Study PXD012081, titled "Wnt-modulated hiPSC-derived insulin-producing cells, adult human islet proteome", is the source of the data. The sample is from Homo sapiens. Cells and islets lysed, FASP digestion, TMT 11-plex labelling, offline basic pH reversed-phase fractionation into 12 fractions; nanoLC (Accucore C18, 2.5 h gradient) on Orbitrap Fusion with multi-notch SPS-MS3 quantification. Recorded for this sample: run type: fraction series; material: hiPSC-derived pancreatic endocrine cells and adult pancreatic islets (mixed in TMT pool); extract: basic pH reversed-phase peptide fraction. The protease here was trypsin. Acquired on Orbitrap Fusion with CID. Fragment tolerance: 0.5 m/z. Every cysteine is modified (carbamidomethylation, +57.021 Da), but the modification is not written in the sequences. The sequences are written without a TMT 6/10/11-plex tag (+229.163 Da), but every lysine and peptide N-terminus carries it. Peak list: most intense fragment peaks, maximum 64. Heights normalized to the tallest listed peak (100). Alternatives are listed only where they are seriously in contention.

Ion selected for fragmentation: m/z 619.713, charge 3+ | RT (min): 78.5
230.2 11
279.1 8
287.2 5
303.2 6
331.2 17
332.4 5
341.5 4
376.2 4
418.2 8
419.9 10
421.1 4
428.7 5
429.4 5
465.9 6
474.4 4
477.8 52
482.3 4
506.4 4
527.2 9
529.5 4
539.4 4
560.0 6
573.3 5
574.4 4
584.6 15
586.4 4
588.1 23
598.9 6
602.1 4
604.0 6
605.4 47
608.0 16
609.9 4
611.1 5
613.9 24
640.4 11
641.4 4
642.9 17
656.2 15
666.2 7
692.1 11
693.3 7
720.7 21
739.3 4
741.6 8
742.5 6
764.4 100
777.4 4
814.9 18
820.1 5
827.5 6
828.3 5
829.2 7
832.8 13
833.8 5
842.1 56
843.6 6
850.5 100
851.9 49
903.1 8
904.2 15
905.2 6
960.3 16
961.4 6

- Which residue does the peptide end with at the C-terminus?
  Residue: arginine (R).

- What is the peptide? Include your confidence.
  TPVIVTLKENER
Reliability: 0.99

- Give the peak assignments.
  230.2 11 none
279.1 8 none
287.2 5 none
303.2 6 a1+
331.2 17 b1+
332.4 5 none
341.5 4 none
376.2 4 none
418.2 8 y3+
419.9 10 none
421.1 4 none
428.7 5 none
429.4 5 none
465.9 6 none
474.4 4 none
477.8 52 b7++
482.3 4 none
506.4 4 none
527.2 9 b3+
529.5 4 none
539.4 4 none
560.0 6 none
573.3 5 none
574.4 4 none
584.6 15 none
586.4 4 none
588.1 23 none
598.9 6 none
602.1 4 none
604.0 6 none
605.4 47 none
608.0 16 none
609.9 4 none
611.1 5 none
613.9 24 precursor-H2O+++
640.4 11 b4+
641.4 4 b4+ isotope
642.9 17 none
656.2 15 b8++
666.2 7 none
692.1 11 none
693.3 7 none
720.7 21 b9++
739.3 4 b5+
741.6 8 none
742.5 6 none
764.4 100 y11++
777.4 4 b10++
814.9 18 none
820.1 5 none
827.5 6 none
828.3 5 none
829.2 7 none
832.8 13 none
833.8 5 none
842.1 56 b11++
843.6 6 none
850.5 100 none
851.9 49 none
903.1 8 none
904.2 15 none
905.2 6 none
960.3 16 none
961.4 6 none